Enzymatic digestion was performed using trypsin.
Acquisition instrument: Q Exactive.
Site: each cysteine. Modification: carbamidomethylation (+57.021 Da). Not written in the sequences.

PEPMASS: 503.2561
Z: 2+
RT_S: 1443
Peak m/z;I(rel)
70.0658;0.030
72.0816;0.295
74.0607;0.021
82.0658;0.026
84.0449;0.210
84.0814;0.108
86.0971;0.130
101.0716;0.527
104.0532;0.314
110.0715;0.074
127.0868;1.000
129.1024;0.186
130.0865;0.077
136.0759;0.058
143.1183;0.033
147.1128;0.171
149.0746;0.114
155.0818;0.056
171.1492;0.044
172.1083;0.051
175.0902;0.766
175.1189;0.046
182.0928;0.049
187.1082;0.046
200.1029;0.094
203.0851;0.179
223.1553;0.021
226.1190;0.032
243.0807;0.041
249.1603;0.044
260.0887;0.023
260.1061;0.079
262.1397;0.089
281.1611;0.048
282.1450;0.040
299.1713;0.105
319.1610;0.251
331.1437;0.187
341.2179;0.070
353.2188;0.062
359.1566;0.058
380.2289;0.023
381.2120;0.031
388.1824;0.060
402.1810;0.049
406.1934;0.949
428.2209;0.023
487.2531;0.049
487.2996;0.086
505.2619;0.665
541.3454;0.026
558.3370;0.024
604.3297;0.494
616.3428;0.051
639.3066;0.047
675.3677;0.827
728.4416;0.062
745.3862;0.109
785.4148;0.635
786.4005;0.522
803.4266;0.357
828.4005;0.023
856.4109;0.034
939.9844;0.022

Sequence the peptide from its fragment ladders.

Charge 2+ and m/z 503.2561 put the neutral mass of the precursor at 1004.498 Da.

y series from the C-terminal end, starting value H2O + H+ (19.018):
y1 147.1128: +128.0950 = K
y2 262.1397: +115.0269 = D
y3 319.1610: +57.0213 = G
y4 406.1934: +87.0324 = S
y5 505.2619: +99.0685 = V
y6 604.3297: +99.0678 = V
y7 675.3677: +71.0380 = A
y8 803.4266: +128.0589 = Q
Remainder from the last y ion to MH+: 202.08 = a gap that could be A + M, or D + S, or T + T

b ladder, starting at 1.007 for a proton, read from the N-terminus:
b2 203.0851: +202.0778 = a gap that could be A + M, or D + S, or T + T
b3 331.1437: +128.0586 = Q
b4 402.1810: +71.0373 = A

Partial sequence: <202.0778>QAVVSGDK.

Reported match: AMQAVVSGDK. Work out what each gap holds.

AM accounts for the 202.0778 gap (calc. 202.078).
Calculated mass 1004.496 Da; observed 1004.498 Da.

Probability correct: 0.99
Identified fragments:
72.08: imm. V
84.04: imm. Q-17
84.08: imm. K-17
101.07: imm. Q
104.05: imm. M
129.10: y1-18
130.09: y1-17
147.11: y1
172.11: int(QA-28)
175.09: a2
187.11: int(VS)
200.10: int(QA)
203.09: b2
260.09: int(SGD)
260.11: int(MQ)
262.14: y2
299.17: int(QAV)
319.16: y3
331.14: b3
359.16: int(VSGD)
388.18: y4-18
402.18: b4
406.19: y4
487.25: y5-18
505.26: y5
604.33: y6
675.37: y7
785.41: y8-18
786.40: y8-17
803.43: y8